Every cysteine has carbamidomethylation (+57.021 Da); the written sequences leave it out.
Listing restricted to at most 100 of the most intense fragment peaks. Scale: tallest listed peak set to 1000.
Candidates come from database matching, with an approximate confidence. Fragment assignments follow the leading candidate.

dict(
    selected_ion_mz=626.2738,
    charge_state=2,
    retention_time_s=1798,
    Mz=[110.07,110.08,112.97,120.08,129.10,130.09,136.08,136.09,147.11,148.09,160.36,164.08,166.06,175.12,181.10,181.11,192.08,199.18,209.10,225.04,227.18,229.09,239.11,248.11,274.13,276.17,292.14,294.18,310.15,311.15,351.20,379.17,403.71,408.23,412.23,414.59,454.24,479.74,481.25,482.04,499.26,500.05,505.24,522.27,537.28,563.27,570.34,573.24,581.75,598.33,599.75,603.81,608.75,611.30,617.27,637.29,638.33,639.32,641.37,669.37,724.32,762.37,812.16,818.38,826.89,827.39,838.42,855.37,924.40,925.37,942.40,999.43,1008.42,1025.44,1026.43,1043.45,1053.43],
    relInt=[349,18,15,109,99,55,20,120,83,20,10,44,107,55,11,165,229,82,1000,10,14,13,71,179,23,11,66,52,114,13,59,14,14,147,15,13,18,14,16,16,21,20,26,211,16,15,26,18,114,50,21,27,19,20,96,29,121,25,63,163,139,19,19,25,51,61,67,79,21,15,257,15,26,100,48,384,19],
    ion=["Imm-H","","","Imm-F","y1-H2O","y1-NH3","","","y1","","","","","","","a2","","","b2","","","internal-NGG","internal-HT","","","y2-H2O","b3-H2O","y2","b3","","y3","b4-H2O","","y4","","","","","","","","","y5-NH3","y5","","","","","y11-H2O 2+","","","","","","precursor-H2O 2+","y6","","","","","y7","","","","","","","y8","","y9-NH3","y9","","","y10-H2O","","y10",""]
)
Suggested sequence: AHTSMSDNGGFK
Match confidence: 99%
Explained intensity: 65%; Cleavages seen: 10 of 11; From protein: U5 small nuclear ribonucleoprotein TSSC4 (TSSC4, Q9Y5U2); Measured neutral mass: 1250.533 Da; Stretches of unproven order: A1-H2

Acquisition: Sample source (organism): Homo sapiens. Fragmentation = HCD.